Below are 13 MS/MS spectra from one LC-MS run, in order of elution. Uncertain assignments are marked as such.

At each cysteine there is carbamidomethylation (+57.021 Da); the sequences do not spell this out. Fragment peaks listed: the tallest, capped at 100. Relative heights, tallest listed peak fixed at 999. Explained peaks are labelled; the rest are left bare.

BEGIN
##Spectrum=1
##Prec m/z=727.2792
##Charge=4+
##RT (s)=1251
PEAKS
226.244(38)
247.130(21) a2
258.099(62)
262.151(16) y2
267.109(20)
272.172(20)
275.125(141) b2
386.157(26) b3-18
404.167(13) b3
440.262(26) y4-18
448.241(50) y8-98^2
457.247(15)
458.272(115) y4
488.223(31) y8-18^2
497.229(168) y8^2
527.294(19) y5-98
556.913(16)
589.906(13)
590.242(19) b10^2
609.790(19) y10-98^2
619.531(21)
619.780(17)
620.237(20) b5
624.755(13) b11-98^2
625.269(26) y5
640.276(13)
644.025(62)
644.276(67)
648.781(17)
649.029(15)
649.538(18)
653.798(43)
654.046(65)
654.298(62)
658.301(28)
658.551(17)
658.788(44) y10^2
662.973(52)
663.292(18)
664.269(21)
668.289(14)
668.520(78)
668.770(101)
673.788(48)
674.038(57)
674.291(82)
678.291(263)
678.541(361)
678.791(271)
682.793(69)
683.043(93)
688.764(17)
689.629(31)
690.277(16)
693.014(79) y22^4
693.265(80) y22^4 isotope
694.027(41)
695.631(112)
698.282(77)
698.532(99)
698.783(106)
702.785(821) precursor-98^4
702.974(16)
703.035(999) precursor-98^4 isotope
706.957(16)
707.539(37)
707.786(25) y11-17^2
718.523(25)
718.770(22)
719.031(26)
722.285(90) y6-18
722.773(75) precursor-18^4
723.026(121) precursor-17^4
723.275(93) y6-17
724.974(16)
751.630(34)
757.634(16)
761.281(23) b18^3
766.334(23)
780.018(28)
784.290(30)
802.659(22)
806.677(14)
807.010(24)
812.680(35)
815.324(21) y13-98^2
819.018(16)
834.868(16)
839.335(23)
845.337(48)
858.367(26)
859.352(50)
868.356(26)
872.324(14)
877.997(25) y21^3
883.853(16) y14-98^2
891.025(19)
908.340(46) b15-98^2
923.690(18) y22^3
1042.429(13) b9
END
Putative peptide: HHESEYGTTHS(+79.97)EDRS(+79.97)PRDS(+79.97)PVSR
Posterior probability: 0.95

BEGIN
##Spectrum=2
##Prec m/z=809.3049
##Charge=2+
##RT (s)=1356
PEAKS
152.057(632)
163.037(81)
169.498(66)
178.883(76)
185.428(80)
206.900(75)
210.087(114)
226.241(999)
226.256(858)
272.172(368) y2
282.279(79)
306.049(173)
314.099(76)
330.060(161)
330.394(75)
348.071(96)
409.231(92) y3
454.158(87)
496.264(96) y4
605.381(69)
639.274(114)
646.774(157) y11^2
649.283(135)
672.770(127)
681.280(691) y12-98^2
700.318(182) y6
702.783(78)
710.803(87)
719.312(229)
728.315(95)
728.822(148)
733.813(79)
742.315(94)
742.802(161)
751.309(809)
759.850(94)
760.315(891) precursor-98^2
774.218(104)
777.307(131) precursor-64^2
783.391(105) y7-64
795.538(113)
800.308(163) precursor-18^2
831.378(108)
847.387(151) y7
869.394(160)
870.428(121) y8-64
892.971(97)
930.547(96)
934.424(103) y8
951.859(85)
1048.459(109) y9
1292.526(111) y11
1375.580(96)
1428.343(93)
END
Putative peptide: ASS(+79.97)EDNSFGM(+15.99)SHPR
Posterior probability: 0.95

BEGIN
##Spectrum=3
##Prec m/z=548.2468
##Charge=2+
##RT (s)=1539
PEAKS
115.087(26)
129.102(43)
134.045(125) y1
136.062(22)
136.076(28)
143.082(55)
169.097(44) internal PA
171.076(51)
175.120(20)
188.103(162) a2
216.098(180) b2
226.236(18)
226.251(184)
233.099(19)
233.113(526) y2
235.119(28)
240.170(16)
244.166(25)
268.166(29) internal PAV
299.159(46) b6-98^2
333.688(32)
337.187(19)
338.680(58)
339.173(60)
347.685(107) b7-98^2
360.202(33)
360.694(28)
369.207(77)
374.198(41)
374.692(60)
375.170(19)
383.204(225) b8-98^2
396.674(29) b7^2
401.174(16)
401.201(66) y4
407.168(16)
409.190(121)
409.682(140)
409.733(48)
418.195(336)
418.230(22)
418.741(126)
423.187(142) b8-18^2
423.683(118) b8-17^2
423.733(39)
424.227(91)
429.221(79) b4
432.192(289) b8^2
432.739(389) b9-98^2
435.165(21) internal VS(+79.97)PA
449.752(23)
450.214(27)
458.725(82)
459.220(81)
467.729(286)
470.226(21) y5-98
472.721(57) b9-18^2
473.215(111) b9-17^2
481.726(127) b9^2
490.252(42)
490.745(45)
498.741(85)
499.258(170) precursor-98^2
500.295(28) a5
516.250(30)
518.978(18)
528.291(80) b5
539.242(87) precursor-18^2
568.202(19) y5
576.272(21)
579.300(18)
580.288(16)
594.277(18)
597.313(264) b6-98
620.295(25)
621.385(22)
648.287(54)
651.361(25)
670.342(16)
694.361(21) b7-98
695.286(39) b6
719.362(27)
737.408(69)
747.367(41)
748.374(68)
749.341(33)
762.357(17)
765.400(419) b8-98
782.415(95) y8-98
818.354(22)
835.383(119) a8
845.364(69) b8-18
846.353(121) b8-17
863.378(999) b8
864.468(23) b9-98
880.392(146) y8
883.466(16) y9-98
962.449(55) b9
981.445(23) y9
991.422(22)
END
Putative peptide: NTGRVS(+79.97)PAVD
Posterior probability: 0.99

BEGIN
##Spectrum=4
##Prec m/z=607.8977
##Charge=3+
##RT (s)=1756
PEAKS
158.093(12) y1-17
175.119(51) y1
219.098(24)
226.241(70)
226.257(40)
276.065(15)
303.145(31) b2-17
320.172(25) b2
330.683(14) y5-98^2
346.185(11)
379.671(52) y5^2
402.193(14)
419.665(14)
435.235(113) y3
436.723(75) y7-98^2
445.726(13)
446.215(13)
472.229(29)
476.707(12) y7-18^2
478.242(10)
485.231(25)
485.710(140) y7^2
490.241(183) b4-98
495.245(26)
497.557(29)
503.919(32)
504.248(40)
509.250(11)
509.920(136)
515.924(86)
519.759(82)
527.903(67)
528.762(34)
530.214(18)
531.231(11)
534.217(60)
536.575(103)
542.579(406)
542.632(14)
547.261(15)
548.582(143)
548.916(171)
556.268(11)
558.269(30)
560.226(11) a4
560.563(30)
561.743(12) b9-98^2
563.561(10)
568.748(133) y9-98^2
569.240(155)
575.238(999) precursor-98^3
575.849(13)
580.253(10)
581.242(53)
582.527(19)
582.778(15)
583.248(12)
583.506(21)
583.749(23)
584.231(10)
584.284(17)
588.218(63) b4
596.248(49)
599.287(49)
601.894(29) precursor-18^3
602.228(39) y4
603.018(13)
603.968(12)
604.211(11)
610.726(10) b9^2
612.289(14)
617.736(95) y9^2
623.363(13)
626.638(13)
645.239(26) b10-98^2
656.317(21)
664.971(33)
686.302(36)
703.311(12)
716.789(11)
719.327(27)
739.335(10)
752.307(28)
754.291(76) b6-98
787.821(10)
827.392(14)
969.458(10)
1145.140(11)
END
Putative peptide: YRTS(+79.97)PS(+79.97)PDRS(+79.97)PYR
Posterior probability: 0.95

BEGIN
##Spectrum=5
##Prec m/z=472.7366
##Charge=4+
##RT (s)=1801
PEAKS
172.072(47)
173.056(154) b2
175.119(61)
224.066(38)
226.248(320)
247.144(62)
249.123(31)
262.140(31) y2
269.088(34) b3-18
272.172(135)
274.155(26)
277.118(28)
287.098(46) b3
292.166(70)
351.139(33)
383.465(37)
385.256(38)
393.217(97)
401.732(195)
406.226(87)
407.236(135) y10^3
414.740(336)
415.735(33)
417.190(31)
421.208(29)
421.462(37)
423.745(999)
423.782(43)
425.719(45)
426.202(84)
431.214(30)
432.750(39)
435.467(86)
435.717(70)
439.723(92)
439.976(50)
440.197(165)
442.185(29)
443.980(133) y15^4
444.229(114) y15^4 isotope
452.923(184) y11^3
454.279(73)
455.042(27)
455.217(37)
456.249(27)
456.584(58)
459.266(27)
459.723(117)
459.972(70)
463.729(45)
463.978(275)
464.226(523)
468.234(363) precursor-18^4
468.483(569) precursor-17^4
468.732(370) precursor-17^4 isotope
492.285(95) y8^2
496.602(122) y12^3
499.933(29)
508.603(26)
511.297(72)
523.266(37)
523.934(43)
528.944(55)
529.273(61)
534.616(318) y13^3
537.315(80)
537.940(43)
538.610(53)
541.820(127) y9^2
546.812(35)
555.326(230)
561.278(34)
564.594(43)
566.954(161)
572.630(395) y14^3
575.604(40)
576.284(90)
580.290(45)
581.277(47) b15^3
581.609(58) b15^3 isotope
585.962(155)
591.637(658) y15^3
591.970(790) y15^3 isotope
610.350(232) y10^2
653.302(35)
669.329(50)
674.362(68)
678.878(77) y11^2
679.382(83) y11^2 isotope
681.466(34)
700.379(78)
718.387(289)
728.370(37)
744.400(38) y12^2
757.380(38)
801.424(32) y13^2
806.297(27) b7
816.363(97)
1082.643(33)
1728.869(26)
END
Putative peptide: N(+0.98)GNNMHHVIRPLQNDK
Posterior probability: 0.85
Alternative assignments: NGN(+0.98)NMHHVIRPLQNDK (0.10)

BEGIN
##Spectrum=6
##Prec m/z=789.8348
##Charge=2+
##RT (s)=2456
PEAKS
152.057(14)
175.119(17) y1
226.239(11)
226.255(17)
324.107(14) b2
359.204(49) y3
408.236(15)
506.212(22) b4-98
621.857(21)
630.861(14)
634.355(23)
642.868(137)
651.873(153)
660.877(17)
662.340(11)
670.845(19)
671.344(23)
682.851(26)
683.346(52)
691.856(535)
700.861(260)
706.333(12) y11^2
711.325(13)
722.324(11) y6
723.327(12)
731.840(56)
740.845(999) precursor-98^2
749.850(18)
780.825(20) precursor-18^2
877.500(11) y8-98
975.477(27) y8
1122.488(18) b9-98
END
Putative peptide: S(+79.97)RS(+79.97)LPRPVS(+79.97)PSR
Posterior probability: 0.90

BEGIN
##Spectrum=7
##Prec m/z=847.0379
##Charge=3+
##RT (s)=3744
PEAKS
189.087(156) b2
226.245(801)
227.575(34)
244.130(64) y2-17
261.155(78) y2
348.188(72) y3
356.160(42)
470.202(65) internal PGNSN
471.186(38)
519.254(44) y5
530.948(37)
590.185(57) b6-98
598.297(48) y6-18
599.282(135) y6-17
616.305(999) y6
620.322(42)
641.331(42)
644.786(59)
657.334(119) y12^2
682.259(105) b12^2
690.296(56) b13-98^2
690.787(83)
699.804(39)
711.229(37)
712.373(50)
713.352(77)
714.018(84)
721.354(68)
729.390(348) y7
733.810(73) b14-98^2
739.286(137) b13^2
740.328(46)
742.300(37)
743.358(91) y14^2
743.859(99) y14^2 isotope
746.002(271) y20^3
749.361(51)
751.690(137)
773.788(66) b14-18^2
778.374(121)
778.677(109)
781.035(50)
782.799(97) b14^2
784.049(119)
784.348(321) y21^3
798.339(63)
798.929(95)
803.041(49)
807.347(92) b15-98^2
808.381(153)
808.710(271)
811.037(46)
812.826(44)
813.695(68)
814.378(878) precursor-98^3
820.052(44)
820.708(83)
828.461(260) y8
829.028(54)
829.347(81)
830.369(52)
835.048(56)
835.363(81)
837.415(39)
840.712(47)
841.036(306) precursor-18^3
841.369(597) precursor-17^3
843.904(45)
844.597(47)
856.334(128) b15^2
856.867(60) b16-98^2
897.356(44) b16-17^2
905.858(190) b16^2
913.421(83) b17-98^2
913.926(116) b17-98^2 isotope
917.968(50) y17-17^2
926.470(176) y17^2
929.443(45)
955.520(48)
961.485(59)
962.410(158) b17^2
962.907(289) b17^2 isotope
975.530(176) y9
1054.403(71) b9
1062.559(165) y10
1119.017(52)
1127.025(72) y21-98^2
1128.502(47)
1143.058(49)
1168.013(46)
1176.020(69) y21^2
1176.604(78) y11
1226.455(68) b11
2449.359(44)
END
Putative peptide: TSN(+0.98)GCS(+79.97)PLRGDHNSFVLPGNSNK
Posterior probability: 0.90

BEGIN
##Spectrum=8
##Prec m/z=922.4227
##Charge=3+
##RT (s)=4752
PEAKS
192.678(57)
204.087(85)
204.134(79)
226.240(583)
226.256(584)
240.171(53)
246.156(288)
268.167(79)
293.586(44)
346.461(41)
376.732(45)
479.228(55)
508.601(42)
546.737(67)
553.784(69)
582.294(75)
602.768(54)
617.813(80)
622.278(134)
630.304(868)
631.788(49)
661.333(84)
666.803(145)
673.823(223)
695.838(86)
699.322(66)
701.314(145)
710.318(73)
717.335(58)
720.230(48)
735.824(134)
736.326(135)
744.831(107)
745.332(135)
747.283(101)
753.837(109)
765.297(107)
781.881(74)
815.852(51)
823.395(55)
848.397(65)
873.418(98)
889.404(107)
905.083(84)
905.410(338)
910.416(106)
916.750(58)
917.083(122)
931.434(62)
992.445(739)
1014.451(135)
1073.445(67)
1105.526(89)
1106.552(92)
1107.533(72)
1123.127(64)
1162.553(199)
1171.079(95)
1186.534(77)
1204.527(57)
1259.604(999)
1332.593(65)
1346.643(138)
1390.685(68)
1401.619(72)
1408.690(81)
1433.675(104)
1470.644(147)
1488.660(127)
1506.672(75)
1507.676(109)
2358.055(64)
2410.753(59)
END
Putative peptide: unassigned

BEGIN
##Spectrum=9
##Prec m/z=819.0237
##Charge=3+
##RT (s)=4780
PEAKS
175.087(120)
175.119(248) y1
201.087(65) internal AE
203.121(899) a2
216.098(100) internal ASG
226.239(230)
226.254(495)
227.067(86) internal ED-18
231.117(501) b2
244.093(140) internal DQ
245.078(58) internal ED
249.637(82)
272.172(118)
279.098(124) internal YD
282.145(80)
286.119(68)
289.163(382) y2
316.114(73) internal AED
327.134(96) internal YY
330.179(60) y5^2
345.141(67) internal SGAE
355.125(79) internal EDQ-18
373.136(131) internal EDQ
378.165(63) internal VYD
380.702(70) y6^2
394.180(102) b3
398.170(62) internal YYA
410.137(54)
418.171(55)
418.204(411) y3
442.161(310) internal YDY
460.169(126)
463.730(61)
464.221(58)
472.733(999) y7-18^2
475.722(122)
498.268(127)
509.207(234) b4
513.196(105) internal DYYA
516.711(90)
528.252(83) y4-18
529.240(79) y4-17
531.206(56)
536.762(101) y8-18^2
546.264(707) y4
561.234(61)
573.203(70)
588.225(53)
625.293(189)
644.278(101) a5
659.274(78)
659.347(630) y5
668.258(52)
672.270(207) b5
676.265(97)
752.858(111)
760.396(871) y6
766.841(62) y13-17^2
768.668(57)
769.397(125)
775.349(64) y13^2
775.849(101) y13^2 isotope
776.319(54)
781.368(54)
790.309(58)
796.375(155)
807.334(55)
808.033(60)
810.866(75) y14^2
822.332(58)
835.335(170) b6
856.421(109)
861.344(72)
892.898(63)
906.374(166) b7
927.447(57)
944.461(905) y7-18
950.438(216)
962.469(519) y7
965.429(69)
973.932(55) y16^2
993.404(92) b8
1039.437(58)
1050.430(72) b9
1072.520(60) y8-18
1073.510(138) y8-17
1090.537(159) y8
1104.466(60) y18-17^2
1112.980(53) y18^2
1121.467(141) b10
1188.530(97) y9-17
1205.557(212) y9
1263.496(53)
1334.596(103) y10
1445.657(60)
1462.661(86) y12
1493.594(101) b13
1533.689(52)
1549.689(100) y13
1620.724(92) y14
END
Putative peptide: MVYDYYASGAEDQW(+15.99)TLQENR
Posterior probability: 0.90

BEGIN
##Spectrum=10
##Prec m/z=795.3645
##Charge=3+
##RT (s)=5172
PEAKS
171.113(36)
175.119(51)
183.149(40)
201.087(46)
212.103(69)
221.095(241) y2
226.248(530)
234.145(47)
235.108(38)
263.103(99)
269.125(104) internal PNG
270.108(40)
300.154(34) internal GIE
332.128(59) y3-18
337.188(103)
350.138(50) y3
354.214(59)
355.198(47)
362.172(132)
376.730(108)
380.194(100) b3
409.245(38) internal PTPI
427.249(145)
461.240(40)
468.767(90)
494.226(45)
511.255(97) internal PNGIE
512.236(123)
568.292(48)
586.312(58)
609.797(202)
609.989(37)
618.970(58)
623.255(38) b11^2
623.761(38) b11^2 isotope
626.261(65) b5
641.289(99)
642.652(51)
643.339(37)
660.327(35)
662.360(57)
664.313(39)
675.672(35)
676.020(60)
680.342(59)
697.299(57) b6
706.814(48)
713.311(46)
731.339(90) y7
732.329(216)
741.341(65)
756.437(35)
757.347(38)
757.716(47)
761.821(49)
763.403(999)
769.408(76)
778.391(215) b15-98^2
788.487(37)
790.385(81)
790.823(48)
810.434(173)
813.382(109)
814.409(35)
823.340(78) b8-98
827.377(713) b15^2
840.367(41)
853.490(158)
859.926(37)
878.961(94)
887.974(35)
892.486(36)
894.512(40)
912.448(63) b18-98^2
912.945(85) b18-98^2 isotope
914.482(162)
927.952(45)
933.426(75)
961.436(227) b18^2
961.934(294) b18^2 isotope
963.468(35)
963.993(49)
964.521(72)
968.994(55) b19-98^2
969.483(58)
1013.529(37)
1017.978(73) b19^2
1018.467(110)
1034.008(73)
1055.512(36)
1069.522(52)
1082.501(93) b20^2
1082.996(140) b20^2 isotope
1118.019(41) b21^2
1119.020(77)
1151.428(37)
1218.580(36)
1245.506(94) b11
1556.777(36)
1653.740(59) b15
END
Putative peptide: IEHMDAGS(+79.97)PARPTPIPNGIEAM
Posterior probability: 0.85
Alternative assignments: other (0.15)

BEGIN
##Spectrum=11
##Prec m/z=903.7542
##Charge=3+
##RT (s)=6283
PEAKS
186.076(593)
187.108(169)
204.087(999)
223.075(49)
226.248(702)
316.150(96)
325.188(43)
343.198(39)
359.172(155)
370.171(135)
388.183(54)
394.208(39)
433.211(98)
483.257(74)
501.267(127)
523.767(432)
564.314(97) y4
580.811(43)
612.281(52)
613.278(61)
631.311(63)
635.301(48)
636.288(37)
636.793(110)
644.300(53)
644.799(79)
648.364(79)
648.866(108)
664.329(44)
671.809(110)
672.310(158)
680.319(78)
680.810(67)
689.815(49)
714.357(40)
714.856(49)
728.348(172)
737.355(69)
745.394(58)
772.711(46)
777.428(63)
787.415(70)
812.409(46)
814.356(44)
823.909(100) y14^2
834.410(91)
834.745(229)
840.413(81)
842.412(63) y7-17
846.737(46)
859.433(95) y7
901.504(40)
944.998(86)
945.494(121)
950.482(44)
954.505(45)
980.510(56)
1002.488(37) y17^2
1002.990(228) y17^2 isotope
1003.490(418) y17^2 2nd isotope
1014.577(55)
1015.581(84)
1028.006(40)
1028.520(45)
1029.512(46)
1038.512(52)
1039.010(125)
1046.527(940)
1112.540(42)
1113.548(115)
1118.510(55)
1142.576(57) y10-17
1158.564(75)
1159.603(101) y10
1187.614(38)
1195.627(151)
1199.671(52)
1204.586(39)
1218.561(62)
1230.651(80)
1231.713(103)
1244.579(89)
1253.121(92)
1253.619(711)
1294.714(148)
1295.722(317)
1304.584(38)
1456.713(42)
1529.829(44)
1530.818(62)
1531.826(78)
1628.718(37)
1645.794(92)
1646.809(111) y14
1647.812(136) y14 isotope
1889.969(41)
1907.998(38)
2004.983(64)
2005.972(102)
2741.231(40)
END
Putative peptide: EPT(+79.97)IPSIDEEMLNSGRHSAFELR selected as M+1
Posterior probability: 0.40
Alternative assignments: EPTIPS(+79.97)IDEEMLNSGRHSAFELR selected as M+1 (0.15); other (0.45)

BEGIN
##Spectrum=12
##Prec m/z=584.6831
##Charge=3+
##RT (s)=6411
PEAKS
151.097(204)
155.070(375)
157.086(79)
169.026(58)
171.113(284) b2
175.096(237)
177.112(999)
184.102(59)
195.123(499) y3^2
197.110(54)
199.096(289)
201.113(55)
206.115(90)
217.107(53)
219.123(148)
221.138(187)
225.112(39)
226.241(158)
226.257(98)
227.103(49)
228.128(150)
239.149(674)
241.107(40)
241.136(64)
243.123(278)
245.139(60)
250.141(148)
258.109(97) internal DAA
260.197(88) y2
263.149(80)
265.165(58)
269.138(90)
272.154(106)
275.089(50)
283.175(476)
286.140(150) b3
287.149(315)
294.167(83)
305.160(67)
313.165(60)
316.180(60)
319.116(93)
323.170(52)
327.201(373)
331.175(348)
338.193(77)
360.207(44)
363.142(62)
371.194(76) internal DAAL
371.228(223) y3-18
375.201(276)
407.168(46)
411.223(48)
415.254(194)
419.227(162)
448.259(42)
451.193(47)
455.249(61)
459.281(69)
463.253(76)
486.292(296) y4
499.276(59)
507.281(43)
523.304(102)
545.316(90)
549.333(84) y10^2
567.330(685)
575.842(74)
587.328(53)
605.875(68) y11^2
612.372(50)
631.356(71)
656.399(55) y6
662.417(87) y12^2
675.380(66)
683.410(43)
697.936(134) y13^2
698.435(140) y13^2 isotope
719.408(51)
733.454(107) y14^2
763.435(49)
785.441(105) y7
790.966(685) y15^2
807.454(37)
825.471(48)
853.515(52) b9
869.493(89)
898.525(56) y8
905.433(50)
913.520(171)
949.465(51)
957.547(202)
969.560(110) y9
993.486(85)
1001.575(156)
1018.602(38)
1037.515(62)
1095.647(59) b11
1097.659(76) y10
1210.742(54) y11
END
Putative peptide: AVDAALIKAIEAVPELK selected as M+1
Posterior probability: 0.99

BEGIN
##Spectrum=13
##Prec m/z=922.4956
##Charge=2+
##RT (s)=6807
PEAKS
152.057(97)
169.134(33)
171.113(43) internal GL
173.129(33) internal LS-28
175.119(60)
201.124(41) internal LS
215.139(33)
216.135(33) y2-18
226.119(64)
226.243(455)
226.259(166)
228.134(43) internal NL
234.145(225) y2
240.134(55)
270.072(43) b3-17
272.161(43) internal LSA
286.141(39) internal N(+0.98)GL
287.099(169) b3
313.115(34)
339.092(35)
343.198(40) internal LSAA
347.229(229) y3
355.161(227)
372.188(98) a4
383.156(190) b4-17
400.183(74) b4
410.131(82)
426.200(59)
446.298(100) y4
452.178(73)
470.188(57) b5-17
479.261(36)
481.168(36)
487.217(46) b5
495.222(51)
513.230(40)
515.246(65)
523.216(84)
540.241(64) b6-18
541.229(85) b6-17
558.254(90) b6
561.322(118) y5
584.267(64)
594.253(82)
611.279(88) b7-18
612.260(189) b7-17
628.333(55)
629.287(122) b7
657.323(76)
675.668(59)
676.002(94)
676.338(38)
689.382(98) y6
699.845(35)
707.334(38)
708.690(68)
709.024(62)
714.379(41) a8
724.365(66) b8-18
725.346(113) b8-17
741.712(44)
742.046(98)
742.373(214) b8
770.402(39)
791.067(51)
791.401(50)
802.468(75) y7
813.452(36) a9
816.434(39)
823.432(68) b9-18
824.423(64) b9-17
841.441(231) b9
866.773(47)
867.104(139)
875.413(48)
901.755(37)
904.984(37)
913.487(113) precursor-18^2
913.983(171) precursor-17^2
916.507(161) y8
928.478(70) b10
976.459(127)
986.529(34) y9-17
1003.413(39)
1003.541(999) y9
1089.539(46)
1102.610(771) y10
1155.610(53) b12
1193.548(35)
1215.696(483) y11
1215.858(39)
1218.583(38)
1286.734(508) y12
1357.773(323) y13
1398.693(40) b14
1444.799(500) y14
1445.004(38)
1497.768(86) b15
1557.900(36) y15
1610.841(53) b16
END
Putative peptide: NN(+0.98)GLSAALVSNLQDVLSK
Posterior probability: 0.99

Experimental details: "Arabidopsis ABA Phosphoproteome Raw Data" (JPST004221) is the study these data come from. Species of origin: Arabidopsis thaliana. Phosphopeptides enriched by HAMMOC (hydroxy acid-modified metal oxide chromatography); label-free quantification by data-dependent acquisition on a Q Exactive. The sample: strain: Col-0; genotype: wild type; material: shoot; treatment: abscisic acid (ABA); dose: 50 µM; time: 90 min; extract: phosphopeptide enrichment (HAMMOC). Proteolytic enzyme: trypsin. Note that the data were acquired on Q Exactive with HCD fragmentation.